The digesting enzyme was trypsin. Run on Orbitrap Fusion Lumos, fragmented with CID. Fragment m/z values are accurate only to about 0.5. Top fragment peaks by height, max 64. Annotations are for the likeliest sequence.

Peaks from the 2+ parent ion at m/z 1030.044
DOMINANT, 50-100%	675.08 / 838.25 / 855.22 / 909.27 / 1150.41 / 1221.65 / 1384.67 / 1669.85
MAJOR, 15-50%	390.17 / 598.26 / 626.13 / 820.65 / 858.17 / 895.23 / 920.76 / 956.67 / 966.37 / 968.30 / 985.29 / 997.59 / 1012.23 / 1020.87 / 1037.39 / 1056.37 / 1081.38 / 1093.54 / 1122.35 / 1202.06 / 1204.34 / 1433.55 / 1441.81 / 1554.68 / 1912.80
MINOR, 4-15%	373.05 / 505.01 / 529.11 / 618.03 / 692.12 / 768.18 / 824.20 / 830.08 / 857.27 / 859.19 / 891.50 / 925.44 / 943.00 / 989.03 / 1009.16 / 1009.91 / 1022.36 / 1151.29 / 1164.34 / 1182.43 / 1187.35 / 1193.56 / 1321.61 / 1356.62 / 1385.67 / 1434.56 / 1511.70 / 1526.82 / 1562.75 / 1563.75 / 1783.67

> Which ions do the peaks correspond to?
m/z 1384.67: b13+
m/z 1221.65: b12+
m/z 1150.41: b11+
m/z 1669.85: b16+
m/z 838.25: y7+
m/z 909.27: y8+
m/z 675.08: y6+
m/z 1433.55: y14+
m/z 626.13: b5+
m/z 966.37: b9+
m/z 1037.39: b10+
m/z 1554.68: b15+
m/z 1441.81: b14+
m/z 390.17: y3+
m/z 1093.54: y10+
m/z 1020.87: parent-H2O++
m/z 895.23: b8+
m/z 1912.80: b18+
m/z 598.26: a5+
m/z 1164.34: y11+
m/z 1356.62: a13+
m/z 1783.67: b17+
m/z 505.01: y4+
m/z 1193.56: a12+
m/z 943.00: y18-H2O++
m/z 1151.29: b11+ M+1
m/z 1385.67: b13+ M+1
m/z 1022.36: y9+
m/z 1434.56: y14+ M+1
m/z 373.05: y3-NH3+
m/z 618.03: y5+
m/z 824.20: b7+
m/z 1563.75: y15+ M+1
m/z 1562.75: y15+

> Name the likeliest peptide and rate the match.
RIINEPTAAALAYGLDNEK [0.99]

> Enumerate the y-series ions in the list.
y3, y4, y5, y6, y7, y8, y9, y10, y11, y14 and y15.

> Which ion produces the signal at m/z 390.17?
The peak at m/z 390.17 is the ion y3+, which here means the last 3 residues (NEK), charge 1+.